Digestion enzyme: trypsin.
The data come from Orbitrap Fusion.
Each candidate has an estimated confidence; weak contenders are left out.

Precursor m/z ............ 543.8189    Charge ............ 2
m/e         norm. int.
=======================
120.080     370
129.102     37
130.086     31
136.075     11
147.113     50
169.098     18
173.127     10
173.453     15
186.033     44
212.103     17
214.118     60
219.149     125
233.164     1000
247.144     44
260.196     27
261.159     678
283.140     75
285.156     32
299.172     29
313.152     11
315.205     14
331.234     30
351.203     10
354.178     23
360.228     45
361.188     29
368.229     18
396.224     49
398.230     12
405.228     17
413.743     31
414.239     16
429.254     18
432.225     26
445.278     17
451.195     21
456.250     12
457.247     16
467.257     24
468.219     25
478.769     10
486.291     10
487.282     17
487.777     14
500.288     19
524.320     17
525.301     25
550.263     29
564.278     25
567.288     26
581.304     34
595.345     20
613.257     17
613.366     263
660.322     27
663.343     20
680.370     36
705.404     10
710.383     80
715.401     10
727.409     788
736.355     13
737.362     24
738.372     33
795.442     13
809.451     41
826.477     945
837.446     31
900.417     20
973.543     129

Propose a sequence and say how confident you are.
  LFVNAPNALK [99%]

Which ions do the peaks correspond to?
- 120.080: Imm-F
- 129.102: y(1)-18
- 130.086: y(1)-17
- 147.113: y(1)
- 169.098: internal AP
- 212.103: internal PN
- 214.118: internal VN
- 219.149: internal FV-28
- 233.164: a(2)
- 247.144: internal FV
- 260.196: y(2)
- 261.159: b(2)
- 283.140: internal NAP
- 285.156: internal VNA
- 299.172: internal NAL
- 331.234: y(3)
- 354.178: internal APNA
- 360.228: b(3)
- 361.188: internal FVN
- 396.224: internal PNAL
- 405.228: y(8)-17(2+)
- 413.743: y(8)(2+)
- 432.225: internal FVNA
- 445.278: y(4)
- 457.247: b(4)-17
- 487.282: y(9)(2+)
- 525.301: y(5)-17
- 613.366: y(6)
- 710.383: y(7)-17
- 727.409: y(7)
- 809.451: y(8)-17
- 826.477: y(8)
- 973.543: y(9)